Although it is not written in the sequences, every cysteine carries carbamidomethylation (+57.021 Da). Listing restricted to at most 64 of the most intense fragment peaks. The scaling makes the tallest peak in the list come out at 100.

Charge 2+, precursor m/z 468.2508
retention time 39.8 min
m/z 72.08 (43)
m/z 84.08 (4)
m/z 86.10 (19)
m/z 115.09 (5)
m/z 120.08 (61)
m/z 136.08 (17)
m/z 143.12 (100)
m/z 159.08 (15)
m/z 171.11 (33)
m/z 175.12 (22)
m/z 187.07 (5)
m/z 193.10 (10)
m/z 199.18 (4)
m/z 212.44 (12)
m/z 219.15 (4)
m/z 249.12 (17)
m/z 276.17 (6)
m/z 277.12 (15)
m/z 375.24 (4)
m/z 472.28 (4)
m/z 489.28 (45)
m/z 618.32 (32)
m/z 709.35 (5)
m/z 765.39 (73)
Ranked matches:
1. AVFENVTR (prob. 99%)
Modifications: none; Calculated monoisotopic mass: 934.4872 Da; Precursor error: -0.2 ppm
Assigned peaks: 175.12 -> y1; 276.17 -> y2; 375.24 -> y3; 489.28 -> y4; 618.32 -> y5; 765.39 -> y6; 171.11 -> b2; 143.12 -> a2; 249.12 -> internal FE-CO; 277.12 -> internal FE; 72.08 -> V immonium; 120.08 -> F immonium

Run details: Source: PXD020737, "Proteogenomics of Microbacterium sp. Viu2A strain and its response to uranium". Species of origin: Microbacterium sp. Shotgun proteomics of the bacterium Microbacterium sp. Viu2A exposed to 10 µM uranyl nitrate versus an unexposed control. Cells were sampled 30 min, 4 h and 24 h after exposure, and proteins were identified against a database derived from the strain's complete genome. Sample details: strain: Viu2A. The protein sample was treated with trypsin for digestion. Spectrometer: Q Exactive HF.